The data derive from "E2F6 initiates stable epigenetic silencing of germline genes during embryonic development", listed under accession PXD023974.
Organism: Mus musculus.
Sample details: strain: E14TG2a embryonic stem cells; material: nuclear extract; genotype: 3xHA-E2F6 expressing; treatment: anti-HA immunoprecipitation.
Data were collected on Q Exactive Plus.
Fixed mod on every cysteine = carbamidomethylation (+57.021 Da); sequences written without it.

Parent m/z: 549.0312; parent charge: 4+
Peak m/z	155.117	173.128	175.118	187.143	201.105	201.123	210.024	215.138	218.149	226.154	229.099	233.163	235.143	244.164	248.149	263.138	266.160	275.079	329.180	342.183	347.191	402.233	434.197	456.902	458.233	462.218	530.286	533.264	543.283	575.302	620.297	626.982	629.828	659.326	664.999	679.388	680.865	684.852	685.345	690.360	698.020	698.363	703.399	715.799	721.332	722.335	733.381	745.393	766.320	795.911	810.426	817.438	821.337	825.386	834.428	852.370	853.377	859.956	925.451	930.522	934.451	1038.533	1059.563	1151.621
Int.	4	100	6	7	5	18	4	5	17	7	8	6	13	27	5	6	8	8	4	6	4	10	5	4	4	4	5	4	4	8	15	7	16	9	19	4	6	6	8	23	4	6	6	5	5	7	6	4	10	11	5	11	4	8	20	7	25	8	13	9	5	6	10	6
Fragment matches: y2 at 218.149; y3 at 347.191; y4 at 462.218; y5 at 575.302; y6 at 703.399; y7 at 817.438; y8 at 930.522; y9 at 1059.563; y9++ at 530.286; y12++ at 680.865; y13++ at 745.393; y14++ at 795.911; y15++ at 859.956; y16+++ at 626.982; y17+++ at 664.999; y18+++ at 698.020; b2 at 201.123; b17+++ at 659.326; y3-H2O at 329.180; a2 at 173.128; int. NC at 275.079; y18+++ isotope at 698.363
Match: TVNCKTETSIELNKLDEAK (0.99)
Cleavages seen: 15 of 18 | Source protein: Telomere-associated protein RIF1 (Rif1, Q6PR54) | Protein's organism: Mus musculus | Order not fixed by the main ion series: T8-I10, A18-K19